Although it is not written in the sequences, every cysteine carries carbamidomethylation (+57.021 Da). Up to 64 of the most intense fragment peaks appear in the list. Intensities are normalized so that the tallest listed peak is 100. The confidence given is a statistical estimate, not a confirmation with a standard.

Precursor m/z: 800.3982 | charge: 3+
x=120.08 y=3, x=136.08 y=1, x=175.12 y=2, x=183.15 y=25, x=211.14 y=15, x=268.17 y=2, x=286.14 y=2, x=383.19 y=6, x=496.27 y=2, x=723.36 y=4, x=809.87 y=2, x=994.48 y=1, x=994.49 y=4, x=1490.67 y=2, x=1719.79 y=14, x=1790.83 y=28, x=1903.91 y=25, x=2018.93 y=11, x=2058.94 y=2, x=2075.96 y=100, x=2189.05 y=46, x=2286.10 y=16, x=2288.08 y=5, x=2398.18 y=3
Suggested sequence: LPIGDIATQYFADRDIFCAGR
P(correct): 0.99
Mods: only the fixed ones; Intensity explained: 97%; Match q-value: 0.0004; Protein match: T-complex protein 1 subunit eta (Tb09.211.2570, Q38DP9); Position in protein: 291-311
Fragment annotation: 120.08 immonium F | 136.08 immonium Y | 175.12 y1 | 183.15 a2 | 211.14 b2 | 268.17 int PIG | 286.14 int IGD | 383.19 int PIGD | 496.27 b5 | 723.36 y6 | 809.87 y13²⁺ | 994.49 y8 | 1490.67 y12 | 1719.79 y14 | 1790.83 y15 | 1903.91 y16 | 2018.93 y17 | 2058.94 y18-NH3 | 2075.96 y18 | 2189.05 y19 | 2286.10 y20

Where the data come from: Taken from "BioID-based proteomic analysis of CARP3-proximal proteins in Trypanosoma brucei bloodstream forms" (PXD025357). Organism(s): Trypanosoma brucei. The sample was digested using trypsin. MS/MS acquired on Q Exactive. Charge deconvolution was applied to those fragments whose charge was readable.